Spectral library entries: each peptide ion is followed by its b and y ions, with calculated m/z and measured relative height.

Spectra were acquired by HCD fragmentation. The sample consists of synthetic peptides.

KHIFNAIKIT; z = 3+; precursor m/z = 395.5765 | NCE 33
{120.066, 80} [y1]
{133.584, 1} [b2++]
{233.150, 14} [y2]
{237.668, 4} [y4++]
{263.660, 2} [b4++]
{266.161, 50} [b2]
{273.186, 2} [y5++]
{320.682, 4} [b5++]
{356.200, 5} [b6++]
{361.245, 100} [y3]
{379.245, 60} [b3]
{412.742, 1} [b7++]
{460.284, 2} [y8++]
{474.329, 24} [y4]
{526.314, 37} [b4]
{545.366, 9} [y5]
{640.357, 5} [b5]
{659.409, 4} [y6]
{711.394, 14} [b6]
{806.477, 2} [y7]
{824.478, 11} [b7]
{952.573, 1} [b8]

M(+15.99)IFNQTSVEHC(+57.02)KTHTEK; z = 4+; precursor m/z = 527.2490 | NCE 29
{147.113, 24} [y1]
{261.127, 24} [b2]
{408.195, 10} [b3]
{452.551, 10} [y11+++]
{486.233, 6} [y12+++]
{520.751, 17} [y8++]
{522.238, 14} [b4]
{566.934, 7} [y14+++]
{585.272, 19} [y9++]
{615.956, 7} [y15+++]
{634.806, 30} [y10++]
{650.297, 11} [b5]
{678.322, 100} [y11++]
{728.846, 41} [y12++]
{792.875, 8} [y13++]
{849.897, 7} [y14++]

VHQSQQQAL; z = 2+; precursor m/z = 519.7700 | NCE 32
{132.102, 82} [y1]
{203.139, 72} [y2]
{237.135, 62} [b2]
{290.646, 53} [b5++]
{331.198, 8} [y3]
{354.675, 96} [b6++]
{365.193, 59} [b3]
{418.704, 55} [b7++]
{452.225, 33} [b4]
{454.223, 29} [b8++]
{580.284, 94} [b5]
{708.342, 100} [b6]
{836.401, 71} [b7]
{907.438, 29} [b8]

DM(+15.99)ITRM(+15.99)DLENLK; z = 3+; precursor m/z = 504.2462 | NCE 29
{147.113, 21} [y1]
{260.197, 4} [y2]
{263.070, 30} [b2]
{317.155, 3} [b5++]
{374.240, 3} [y3]
{376.154, 3} [b3]
{448.186, 2} [b7++]
{503.282, 9} [y4]
{517.769, 12} [y8++]
{568.292, 66} [y9++]
{616.366, 7} [y5]
{624.834, 100} [y10++]
{633.302, 3} [b5]
{698.352, 2} [y11++]
{731.393, 2} [y6]
{878.429, 4} [y7]